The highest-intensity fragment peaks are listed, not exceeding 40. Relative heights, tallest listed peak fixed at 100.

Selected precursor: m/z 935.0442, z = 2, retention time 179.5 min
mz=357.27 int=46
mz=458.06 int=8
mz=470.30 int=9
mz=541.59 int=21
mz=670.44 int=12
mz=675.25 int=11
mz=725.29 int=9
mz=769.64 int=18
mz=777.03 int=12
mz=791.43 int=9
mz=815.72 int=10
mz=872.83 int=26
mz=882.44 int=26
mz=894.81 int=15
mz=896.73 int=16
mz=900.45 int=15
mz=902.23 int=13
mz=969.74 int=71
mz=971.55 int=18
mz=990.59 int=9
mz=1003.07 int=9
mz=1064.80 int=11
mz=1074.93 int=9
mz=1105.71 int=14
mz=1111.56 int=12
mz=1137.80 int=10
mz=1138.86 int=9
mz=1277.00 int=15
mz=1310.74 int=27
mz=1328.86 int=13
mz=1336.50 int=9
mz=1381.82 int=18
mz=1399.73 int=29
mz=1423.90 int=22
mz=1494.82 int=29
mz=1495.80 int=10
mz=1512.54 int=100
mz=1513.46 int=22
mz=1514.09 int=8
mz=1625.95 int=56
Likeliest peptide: SASSLLDLIWLEAILPK (prob. 99%)
Mods: none
Molecular formula: C88H145N19O25
Backbone bonds with an ion: 7 of 16
Observed mass: 1868.074 Da
Peak assignments: 357.27 -> y3; 470.30 -> y4; 541.59 -> y5; 670.44 -> y6; 969.74 -> y8; 1423.90 -> y12; 900.45 -> b9; 1328.86 -> b12; 1399.73 -> b13; 1512.54 -> b14; 1625.95 -> b15; 882.44 -> b9-H2O; 1381.82 -> b13-H2O; 1494.82 -> b14-H2O; 1310.74 -> y11 or b12-H2O; 1495.80 -> b14-H2O iso1; 1513.46 -> b14 iso1

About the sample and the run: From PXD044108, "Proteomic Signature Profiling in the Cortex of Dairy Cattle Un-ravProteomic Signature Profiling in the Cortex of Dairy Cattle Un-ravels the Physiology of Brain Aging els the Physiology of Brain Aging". Origin (species): Bos taurus. The sample: material: brain cortex; health: healthy; treatment: aged (16-24 years). Proteolytic enzyme: trypsin. For these measurements the instrument was LTQ Orbitrap and fragmentation was done by CID. Low-resolution MS/MS; allow 0.5 m/z on fragment masses.